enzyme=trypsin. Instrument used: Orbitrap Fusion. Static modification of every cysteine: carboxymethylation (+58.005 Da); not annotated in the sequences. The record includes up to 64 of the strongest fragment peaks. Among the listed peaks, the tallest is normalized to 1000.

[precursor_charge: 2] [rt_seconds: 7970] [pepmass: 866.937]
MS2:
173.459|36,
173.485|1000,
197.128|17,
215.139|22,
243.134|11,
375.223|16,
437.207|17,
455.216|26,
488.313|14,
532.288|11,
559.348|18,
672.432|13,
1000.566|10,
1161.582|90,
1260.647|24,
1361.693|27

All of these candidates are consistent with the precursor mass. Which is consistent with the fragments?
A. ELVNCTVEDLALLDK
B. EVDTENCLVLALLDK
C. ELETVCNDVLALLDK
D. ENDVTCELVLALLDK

C, i.e. ELETVCNDVLALLDK. Matches among the b and y ions: 5 for A, 4 for B, 9 for C and 4 for D.

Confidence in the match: firm, 99%
Peak assignments: y10 at 1161.58 | y12 at 1361.69 | b4-18 at 455.22 | y11 at 1260.65 | a2 at 215.14 | y5 at 559.35 | y3 at 375.22 | y4 at 488.31 | y6 at 672.43 | b2 at 243.13 | y9 at 1000.57